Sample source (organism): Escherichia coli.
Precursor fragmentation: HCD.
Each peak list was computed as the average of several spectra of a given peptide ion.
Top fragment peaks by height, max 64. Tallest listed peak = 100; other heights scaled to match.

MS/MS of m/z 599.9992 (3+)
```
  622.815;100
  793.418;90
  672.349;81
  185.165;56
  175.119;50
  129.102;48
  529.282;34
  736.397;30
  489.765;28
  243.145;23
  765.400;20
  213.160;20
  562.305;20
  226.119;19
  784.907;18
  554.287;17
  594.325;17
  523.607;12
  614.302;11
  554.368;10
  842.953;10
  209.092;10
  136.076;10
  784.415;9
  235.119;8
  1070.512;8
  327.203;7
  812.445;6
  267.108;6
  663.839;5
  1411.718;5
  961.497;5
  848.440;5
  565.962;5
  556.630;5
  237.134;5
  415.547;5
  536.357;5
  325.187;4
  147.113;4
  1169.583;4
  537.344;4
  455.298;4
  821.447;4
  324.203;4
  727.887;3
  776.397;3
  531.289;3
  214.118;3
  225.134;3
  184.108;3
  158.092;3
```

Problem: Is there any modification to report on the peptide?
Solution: None to report.

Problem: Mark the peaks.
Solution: 158.092 y1-NH3, 175.119 y1, 185.165 a2, 213.160 b2, 214.118 int VN, 235.119 int PH, 237.134 int VH, 243.145 int NK, 267.108 int HE, 327.203 b3, 455.298 b4, 489.765 y8 2+, 529.282 y13 3+, 531.289 y4, 536.357 b5-H2O, 537.344 b5-NH3, 554.287 y9 2+, 554.368 b5, 562.305 y14 3+, 594.325 precursor-NH3 3+, 614.302 y10-NH3 2+, 622.815 y10 2+, 663.839 y11-NH3 2+, 672.349 y11 2+, 727.887 y12-NH3 2+, 736.397 y12 2+, 765.400 y6, 784.415 y13-H2O 2+, 784.907 y13-NH3 2+, 793.418 y13 2+, 812.445 b14 2+, 842.953 y14 2+, 961.497 y8-NH3

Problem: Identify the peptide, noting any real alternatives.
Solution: LVNKVHEGRPHIQDR
Reliability: very high
Alternatives: none